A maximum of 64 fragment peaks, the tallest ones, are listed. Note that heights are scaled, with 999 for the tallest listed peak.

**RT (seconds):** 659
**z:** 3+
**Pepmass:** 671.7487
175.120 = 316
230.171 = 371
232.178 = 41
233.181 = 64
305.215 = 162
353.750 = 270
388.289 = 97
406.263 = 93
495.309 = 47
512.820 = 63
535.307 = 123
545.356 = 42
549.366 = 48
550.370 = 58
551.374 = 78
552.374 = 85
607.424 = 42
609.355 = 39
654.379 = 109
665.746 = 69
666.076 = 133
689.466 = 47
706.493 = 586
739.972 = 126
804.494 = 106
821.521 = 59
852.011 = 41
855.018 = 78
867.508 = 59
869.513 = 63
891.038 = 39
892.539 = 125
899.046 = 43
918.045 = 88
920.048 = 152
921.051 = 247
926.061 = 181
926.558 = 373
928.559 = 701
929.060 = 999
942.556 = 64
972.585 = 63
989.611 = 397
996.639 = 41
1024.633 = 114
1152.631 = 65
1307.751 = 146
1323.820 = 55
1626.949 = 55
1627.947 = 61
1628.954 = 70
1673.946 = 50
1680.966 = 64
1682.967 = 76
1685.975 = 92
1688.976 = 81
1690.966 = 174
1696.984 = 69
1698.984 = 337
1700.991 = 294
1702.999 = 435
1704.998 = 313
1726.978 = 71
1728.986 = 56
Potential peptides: {"(+304.21)-TEGK(+304.21)PADVK(+304.21)R": "99%"}
Precursor error: +2.1 ppm
Share of listed intensity explained: 32%
Cleavages seen: 7 of 9
Source protein: Microtubule-associated protein 4 (Map4, P27546)
Protein's organism: Mus musculus
Stretches of unproven order: G3-K4, P5-A6
What each peak is:
175.12  y1
305.22  whole tag
353.75  y3++
406.26  b1
495.31  y6++
512.82  b4++
535.31  b2
607.42  y2
654.38  b7++
665.75  precursor-H2O+++
666.08  precursor-NH3+++
689.47  y3-NH3
706.49  y3
739.97  y8++
804.49  y9++
821.52  y4
972.59  y6-NH3
989.61  y6
996.64  a4
1024.63  b4
1307.75  b7

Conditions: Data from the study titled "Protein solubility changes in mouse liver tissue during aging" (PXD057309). The material is from Mus musculus. The sample: run type: fraction series; material: liver; fraction: 48. Digestion protease: trypsin. Run on Orbitrap Exploris 480, fragmented with HCD.